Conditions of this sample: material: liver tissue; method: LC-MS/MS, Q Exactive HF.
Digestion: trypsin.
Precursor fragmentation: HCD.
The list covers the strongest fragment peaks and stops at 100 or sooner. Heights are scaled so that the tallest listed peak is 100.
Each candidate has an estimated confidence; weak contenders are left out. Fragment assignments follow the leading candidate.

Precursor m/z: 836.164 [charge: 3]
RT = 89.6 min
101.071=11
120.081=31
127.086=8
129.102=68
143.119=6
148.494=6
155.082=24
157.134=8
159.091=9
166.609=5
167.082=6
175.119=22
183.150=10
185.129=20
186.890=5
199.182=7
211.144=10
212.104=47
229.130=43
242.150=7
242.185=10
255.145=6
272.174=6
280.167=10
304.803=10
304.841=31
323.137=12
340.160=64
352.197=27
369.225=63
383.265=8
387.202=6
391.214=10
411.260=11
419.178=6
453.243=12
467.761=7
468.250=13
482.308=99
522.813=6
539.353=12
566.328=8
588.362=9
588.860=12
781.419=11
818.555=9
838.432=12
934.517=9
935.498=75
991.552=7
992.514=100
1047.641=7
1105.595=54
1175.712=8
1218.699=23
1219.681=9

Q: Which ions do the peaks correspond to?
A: 101.07 immonium Q, 127.09 internal GP-CO, 155.08 internal GP, 157.13 a(2), 175.12 y(1), 183.15 internal PL-CO, 185.13 b(2), 211.14 internal PL, 212.10 internal PN, 242.15 internal QL, 242.19 internal LK, 255.15 y(2)-NH3, 272.17 y(2), 340.16 internal PNQ, 352.20 y(3)-NH3, 369.23 y(3), 391.21 y(7)++, 411.26 internal PLSI, 453.24 internal IPNQ, 468.25 y(9)++, 482.31 y(4), 566.33 internal PNQLL, 588.36 b(11)++, 588.86 b(11)++ 13C, 781.42 y(7), 818.56 b(8)-H2O, 838.43 y(8), 935.50 y(9), 992.51 y(10), 1105.60 y(11), 1175.71 b(11), 1218.70 y(12)

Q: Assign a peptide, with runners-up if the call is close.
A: ALLKPLSIPNQLLLGPGPSN[Deamidated]LPPR
Certainty: very strong, 99%

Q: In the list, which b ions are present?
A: b2 and b11.

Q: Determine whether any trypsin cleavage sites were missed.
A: None were missed.

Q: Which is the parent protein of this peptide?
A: Alanine--glyoxylate aminotransferase (AGXT, P21549), residues 13 to 36.